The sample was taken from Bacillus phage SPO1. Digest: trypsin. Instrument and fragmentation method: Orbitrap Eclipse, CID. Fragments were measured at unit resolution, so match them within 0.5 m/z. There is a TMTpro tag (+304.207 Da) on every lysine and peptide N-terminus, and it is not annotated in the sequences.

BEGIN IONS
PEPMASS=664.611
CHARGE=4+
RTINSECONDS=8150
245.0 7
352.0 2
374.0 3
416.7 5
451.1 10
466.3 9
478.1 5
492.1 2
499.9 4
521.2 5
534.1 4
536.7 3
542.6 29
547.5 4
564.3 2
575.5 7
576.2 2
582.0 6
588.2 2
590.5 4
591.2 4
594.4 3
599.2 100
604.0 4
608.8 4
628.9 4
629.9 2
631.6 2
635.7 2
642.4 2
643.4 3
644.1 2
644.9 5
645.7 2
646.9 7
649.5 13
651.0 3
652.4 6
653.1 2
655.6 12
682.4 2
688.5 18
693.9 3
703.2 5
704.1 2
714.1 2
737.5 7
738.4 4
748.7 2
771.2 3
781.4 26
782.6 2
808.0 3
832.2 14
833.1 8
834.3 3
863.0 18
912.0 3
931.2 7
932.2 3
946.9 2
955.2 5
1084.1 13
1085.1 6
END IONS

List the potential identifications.
ELGVEVYSVSTDTHFVHK (99%)

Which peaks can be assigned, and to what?
- 451.1: y1
- 588.2: y2
- 688.5: y9^2+
- 781.4: y11^2+
- 863.0: y12^2+
- 604.0: b3
- 703.2: b4
- 832.2: b5
- 931.2: b6
- 466.3: b6^2+
- 704.1: b4 isotope
- 833.1: b5 isotope
- 932.2: b6 isotope

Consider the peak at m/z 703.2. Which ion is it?
Assignment for m/z 703.2: b4, i.e. the first 4 residues (ELGV), charge 1+.

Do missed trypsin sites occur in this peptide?
No site was missed.